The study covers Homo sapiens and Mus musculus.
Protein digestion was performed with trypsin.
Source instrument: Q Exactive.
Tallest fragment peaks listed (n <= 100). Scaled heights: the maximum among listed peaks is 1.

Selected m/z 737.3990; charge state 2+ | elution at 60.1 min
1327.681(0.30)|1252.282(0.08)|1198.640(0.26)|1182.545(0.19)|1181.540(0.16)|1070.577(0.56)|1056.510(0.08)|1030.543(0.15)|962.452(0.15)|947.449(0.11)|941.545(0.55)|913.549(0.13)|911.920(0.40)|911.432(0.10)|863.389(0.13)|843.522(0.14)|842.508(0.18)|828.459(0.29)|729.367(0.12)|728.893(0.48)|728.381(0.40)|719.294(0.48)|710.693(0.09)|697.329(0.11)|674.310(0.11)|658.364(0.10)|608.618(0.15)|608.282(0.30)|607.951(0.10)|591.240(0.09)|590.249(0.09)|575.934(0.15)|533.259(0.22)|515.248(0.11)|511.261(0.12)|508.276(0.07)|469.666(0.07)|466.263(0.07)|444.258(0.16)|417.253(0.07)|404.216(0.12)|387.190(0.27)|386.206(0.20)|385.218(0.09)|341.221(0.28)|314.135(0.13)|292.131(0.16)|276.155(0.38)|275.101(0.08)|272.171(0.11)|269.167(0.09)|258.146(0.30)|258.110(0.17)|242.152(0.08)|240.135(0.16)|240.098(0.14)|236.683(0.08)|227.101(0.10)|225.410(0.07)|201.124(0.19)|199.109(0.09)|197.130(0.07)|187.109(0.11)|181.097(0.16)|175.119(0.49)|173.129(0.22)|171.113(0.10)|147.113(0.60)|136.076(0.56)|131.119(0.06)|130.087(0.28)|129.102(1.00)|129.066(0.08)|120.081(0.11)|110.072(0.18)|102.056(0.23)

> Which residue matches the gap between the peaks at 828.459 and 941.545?
The separation is 113.086, consistent with leucine or isoleucine (L/I) at residue mass 113.084.

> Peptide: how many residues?
13 amino acid residues.

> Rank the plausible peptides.
SLSRPSSLIEQEK
Conf.: near certain

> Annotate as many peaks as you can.
102.056 imm. E; 129.102 y(1)-H2O; 130.087 y(1)-NH3; 147.113 y(1); 173.129 a(2); 201.124 b(2); 258.146 y(2)-H2O; 276.155 y(2); 386.206 y(3)-H2O; 387.190 y(3)-NH3; 404.216 y(3); 444.258 b(4); 515.248 y(4)-H2O; 533.259 y(4); 728.893 prec-NH3 2+; 828.459 b(8); 913.549 a(9); 941.545 b(9); 1030.543 y(9); 1070.577 b(10); 1198.640 b(11); 1327.681 b(12)